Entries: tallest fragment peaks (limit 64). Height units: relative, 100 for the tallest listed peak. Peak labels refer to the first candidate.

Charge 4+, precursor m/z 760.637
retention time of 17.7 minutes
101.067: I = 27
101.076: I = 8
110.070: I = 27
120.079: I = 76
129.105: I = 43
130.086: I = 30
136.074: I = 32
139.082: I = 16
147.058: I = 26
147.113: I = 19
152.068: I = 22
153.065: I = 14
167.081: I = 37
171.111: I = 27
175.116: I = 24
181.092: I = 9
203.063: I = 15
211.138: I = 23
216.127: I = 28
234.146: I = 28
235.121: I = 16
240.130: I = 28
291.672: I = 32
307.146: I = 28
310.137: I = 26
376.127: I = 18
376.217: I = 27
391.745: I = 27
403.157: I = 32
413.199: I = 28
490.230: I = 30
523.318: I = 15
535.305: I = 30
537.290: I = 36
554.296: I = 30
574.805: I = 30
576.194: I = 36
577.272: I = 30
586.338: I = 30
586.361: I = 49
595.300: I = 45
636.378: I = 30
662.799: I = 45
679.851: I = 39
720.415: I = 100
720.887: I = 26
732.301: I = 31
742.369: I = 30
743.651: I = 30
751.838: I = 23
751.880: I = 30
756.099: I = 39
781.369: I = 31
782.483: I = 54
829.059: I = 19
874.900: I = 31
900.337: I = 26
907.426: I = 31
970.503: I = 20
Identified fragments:
147.113: y1 +K
376.217: y3 +QT
586.361: y5 +PI
782.483: y7 +PV
391.745: y7 2+
720.887: y13 2+
376.127: b3 +SNC(pam)
732.301: b6 +DQL
751.838: b13 2+
130.086: y1-NH3
310.137: internal PPD
120.079: immonium F
Peptide: SNC(pam)DQLEKPSVETPPDPTFTPVPIQTK
Match confidence: 35%
Other candidates: another sequence or form, 65%
Neutral mass: 3038.519 Da

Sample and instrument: For digestion, trypsin was used. The spectra were recorded with HCD fragmentation.